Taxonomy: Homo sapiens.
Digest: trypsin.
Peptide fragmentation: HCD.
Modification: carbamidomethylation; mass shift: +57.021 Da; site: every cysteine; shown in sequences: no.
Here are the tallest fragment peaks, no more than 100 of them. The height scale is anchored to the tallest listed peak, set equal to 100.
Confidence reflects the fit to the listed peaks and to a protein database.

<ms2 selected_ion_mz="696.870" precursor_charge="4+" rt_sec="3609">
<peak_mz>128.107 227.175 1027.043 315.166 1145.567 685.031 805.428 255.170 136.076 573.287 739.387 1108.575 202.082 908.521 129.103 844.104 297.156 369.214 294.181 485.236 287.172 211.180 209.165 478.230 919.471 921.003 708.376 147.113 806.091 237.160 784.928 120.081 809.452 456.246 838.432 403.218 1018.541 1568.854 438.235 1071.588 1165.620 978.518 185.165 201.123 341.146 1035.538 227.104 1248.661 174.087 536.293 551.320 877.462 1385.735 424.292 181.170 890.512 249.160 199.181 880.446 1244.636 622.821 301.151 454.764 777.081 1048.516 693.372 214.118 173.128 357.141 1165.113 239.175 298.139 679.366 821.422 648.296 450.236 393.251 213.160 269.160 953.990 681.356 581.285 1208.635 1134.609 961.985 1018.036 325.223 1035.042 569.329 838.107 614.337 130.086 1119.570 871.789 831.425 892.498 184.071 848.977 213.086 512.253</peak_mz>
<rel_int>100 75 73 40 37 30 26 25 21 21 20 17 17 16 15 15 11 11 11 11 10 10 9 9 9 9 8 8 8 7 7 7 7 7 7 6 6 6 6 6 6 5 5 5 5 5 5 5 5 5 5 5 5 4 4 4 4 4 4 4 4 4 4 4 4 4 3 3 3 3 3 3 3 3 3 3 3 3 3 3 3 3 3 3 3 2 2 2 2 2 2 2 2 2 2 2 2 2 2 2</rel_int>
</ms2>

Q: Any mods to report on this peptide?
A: Yes. Mods: acetylation on the N-terminus.

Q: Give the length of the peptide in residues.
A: It has 25 residues.

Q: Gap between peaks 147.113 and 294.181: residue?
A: The separation is 147.068, consistent with phenylalanine (F) at residue mass 147.068.

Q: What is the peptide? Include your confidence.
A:
* [Acetyl]-LVNSLYPDGSKPVKVPENPPSMVFK (confidence 99%)

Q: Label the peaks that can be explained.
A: 128.107 -> a1, 227.175 -> a2, 1027.043 -> y19²⁺, 315.166 -> internal-NSL, 1145.567 -> y10, 685.031 -> y19³⁺, 805.428 -> y7, 255.170 -> b2, 136.076 -> imm(Y), 573.287 -> y10²⁺, 739.387 -> y20³⁺, 1108.575 -> y20²⁺, 202.082 -> internal-NS, 129.103 -> y1-H2O, 844.104 -> y23³⁺, 297.156 -> y5-H2O²⁺, 369.214 -> b3, 294.181 -> y2, 485.236 -> internal-PDGSK, 478.230 -> internal-NSLY, 919.471 -> y8, 921.003 -> y17²⁺, 708.376 -> y6, 147.113 -> y1, 806.091 -> y22³⁺, 237.160 -> b2-H2O, 784.928 -> y14²⁺, 120.081 -> imm(F), 456.246 -> b4, 403.218 -> y7²⁺, 1568.854 -> y14, 438.235 -> b4-H2O, 1165.620 -> y21²⁺ isotope, 978.518 -> y18²⁺, 201.123 -> internal-SL, 341.146 -> internal-PEN, 227.104 -> internal-PE, 174.087 -> internal-NS-CO, 551.320 -> b5-H2O, 424.292 -> internal-PVKV, 1244.636 -> y11, 622.821 -> y11²⁺, 301.151 -> internal-VNS, 777.081 -> y21³⁺, 1048.516 -> y9, 214.118 -> internal-VN, 173.128 -> internal-SL-CO, 357.141 -> internal-PDGS, 1165.113 -> y21²⁺, 393.251 -> y3, 1208.635 -> y22²⁺, 1018.036 -> y19-H2O²⁺, 325.223 -> internal-KPV, 569.329 -> b5, 614.337 -> y17³⁺, 130.086 -> y1-NH3, 892.498 -> y16²⁺, 184.071 -> internal-NS-H2O, 848.977 -> y15²⁺, 213.086 -> internal-PD, 512.253 -> internal-PPSMV

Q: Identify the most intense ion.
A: m/z 128.107 corresponds to a1, i.e. the first residue (L), charge 1+, minus CO.

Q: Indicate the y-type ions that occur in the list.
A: y1, y2, y3, y6, y7, y8, y9, y10, y11, y14, y15, y16, y17, y18, y19, y20, y21, y22 and y23.